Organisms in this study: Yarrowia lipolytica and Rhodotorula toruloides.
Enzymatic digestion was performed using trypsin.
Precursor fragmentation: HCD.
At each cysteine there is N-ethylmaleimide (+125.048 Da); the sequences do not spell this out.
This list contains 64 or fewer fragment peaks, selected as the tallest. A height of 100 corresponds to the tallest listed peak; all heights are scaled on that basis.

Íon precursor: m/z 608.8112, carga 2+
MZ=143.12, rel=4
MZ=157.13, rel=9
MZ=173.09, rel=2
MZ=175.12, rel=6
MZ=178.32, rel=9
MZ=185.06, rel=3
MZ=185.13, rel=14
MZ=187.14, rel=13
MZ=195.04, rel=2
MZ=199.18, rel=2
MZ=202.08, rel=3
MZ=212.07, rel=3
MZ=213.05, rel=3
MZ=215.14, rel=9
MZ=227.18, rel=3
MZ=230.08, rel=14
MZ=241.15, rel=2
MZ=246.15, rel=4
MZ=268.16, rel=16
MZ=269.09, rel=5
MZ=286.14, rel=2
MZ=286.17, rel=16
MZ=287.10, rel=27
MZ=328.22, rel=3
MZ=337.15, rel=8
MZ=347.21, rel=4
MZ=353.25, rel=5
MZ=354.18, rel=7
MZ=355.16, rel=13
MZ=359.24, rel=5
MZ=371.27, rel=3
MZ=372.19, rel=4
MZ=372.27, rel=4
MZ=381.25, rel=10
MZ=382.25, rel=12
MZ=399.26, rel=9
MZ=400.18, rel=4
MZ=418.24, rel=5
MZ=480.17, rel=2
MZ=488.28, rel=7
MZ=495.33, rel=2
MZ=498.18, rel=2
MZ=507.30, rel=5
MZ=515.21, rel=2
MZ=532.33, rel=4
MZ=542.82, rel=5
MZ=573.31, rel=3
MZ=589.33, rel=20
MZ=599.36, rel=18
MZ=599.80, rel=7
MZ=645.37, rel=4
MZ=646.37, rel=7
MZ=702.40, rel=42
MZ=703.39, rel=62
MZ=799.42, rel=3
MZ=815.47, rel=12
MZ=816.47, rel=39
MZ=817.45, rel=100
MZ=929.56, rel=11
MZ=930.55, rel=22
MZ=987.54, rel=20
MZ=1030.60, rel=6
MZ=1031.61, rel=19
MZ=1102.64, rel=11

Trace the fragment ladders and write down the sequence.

The neutral mass calculated from the precursor m/z 608.8112 and charge 2+ is 1215.608 Da.

With water plus a proton (19.018) as the starting point, the y ladder from the C-terminus reads:
y1 175.12: +156.10 = R
y2 246.15: +71.03 = A
y3 359.24: +113.09 = L/I
y4 488.28: +129.04 = E
y5 589.33: +101.05 = T
y(n) 987.54: +398.21 = a gap, left open
From the last y ion to the whole peptide (MH+): 229.08 = perhaps D + N (order unknown)

Here is the b series, read from the N-terminus and starting from a proton (1.007):
b2 230.08: +229.07 = perhaps D + N (order unknown)
b3 287.10: +57.02 = G
b4 400.18: +113.08 = L/I
b5 515.21: +115.03 = D

Joining the ladders at b 515.21 and y 589.33: 113.08 = L/I

These singly charged ions give only part of the sequence: <229.07>GLDLTELAR. Mass does not tell L from I, so L stands for either.

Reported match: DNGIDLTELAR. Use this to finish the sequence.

DN accounts for the 229.07 gap (calc. 229.070).
Peptide mass: 1215.610 Da (calculated).

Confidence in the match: near certain, 99%
Labelled peaks:
287.10	b3+
987.54	y9+
589.33	y5+
230.08	b2+
599.80	p-H2O++
488.28	y4+
175.12	y1+
269.09	b3-H2O+
359.24	y3+
246.15	y2+
400.18	b4+
372.19	a4+
799.42	y7-H2O+
212.07	b2-H2O+
202.08	a2+
213.05	b2-NH3+
498.18	b5-NH3+
515.21	b5+